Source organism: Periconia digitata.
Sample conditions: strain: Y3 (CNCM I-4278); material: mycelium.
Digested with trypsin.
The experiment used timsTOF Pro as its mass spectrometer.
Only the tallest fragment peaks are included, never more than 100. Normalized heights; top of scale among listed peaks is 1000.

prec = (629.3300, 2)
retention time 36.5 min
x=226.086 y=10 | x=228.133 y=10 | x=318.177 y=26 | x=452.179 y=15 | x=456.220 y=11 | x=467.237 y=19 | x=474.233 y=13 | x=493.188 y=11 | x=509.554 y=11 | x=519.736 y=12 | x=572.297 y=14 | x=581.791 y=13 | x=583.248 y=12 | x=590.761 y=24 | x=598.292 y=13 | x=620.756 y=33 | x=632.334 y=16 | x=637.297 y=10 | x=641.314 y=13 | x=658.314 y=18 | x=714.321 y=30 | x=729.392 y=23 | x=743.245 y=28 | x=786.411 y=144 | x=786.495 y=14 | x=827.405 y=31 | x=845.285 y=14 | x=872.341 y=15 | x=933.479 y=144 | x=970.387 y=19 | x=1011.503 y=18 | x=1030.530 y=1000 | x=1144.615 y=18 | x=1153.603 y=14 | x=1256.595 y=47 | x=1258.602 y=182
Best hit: NIPFGPWELGK
Confidence: 99%
Lower-ranked matches: nothing close
Mods: none | Chemical formula: C61H88N14O15 | Error: -7.9 ppm | Explained intensity: 67% | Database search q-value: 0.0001 | Source protein: Amino acid transporter (PDIGIT_LOCUS15264, A0A9W4UTH7) | Protein positions: 474-484 | Protein's organism: Periconia digitata | Measured neutral mass: 1256.645 Da | Order taken from the database: N1-I2, W7-K11
Annotation:
228.133	b2
632.334	y5
714.321	int PFGPWE
729.392	y6
786.411	y7
933.479	y8
1030.530	y9